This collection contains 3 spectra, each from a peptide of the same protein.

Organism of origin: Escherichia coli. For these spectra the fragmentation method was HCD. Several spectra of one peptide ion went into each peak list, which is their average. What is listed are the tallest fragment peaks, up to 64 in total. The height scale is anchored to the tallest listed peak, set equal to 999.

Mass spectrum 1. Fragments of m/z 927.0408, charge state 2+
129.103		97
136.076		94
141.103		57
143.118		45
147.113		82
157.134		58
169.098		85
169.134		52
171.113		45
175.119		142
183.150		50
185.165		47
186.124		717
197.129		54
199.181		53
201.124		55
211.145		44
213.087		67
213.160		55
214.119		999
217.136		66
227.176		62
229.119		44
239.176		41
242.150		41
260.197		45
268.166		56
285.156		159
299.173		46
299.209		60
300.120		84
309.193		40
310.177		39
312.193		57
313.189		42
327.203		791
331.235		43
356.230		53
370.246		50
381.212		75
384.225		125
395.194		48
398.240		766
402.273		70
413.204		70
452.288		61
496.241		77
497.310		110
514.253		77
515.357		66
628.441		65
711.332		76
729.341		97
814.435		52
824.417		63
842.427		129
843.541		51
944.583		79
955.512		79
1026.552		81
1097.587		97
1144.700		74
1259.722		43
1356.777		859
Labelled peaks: 147.113 y1, 260.197 y2, 331.235 y3, 402.273 y4, 515.357 y5, 628.441 y6, 944.583 y9, 1144.700 y11, 1259.722 y12, 1356.777 y13, 214.119 b2, 327.203 b3, 398.240 b4, 497.310 b5, 1097.587 b11, 129.103 y1-H2O, 309.193 b3-H2O, 310.177 b3-NH3, 381.212 b4-NH3, 186.124 a2, 299.209 a3, 370.246 a4, 143.118 int. AV-CO, 169.134 int. VP-CO, 171.113 int. AV, 185.165 int. VI-CO, 197.129 int. VP, 199.181 int. LL-CO, 201.124 int. SL, 213.087 int. PD, 213.160 int. VI, 227.176 int. LL, 242.150 int. QL, 268.166 int. AVP, 300.120 int. PDS, 413.204 int. PDSL, 514.253 int. PDSLT
Best match: NVIAVPDSLTSQLLAALK (confidence 99%)

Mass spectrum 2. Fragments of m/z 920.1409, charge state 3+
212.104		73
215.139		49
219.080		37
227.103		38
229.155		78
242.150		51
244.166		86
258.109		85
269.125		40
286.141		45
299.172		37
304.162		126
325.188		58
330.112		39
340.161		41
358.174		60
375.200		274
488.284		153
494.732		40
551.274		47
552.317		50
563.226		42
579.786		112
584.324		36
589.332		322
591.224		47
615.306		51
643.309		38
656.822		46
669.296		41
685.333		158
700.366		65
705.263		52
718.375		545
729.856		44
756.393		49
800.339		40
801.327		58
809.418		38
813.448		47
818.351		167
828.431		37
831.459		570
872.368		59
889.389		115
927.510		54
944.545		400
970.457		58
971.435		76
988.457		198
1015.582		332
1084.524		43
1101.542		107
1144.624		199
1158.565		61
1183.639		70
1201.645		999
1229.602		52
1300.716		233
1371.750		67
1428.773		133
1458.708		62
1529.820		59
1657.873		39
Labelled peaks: 304.162 y2, 375.200 y3, 488.284 y4, 589.332 y5, 718.375 y6, 831.459 y7, 944.545 y8, 1015.582 y9, 1144.624 y10, 1201.645 y11, 1300.716 y12, 1371.750 y13, 1428.773 y14, 1529.820 y15, 1657.873 y17, 219.080 b2, 591.224 b5, 705.263 b6, 818.351 b7, 889.389 b8, 988.457 b9, 1101.542 b10, 1158.565 b11, 1229.602 b12, 1458.708 b15, 358.174 y3-NH3, 700.366 y6-H2O, 813.448 y7-H2O, 927.510 y8-NH3, 1183.639 y11-H2O, 330.112 b3-H2O, 800.339 b7-H2O, 801.327 b7-NH3, 872.368 b8-NH3, 971.435 b9-NH3, 1084.524 b10-NH3, 563.226 a5, 215.139 int. TL, 242.150 int. LGA, 258.109 int. GEA, 286.141 int. VGE, 299.172 int. NIA
Best match: MSEGWNIAVLGATGAVGEALLETLAER (confidence 99%)

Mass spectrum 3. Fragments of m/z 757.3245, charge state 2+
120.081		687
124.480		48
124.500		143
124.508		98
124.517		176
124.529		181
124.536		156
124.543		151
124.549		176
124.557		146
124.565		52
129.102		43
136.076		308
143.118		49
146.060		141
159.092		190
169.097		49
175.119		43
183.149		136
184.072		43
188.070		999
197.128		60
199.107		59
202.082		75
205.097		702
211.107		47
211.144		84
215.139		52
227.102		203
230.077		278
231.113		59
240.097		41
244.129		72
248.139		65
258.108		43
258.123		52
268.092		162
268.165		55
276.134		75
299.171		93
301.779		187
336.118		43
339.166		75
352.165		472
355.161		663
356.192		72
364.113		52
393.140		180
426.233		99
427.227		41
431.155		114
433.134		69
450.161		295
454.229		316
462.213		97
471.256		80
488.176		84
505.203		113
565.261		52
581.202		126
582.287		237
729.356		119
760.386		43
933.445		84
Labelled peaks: 205.097 y1, 352.165 y2, 933.445 y7, 230.077 b2, 393.140 b3, 450.161 b4, 581.202 b5, 462.213 y3-H2O, 433.134 b4-NH3, 202.082 a2, 336.118 int. DYG, 355.161 int. PEQ, 356.192 int. QVQ, 454.229 int. PEQV, 582.287 int. PEQVQ, 729.356 int. PEQVQF, 120.081 immonium F, 136.076 immonium Y, 159.092 immonium W
Best match: NDYGMPEQVQFW (confidence 99%)

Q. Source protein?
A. USG-1 protein (usg, P08390).

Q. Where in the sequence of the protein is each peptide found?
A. MSEGWNIAVLGATGAVGEALLETLAER (1-27), NVIAVPDSLTSQLLAALK (125-142), NDYGMPEQVQFW (299-310).

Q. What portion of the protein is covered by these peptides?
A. 57 of 337 residues (17%).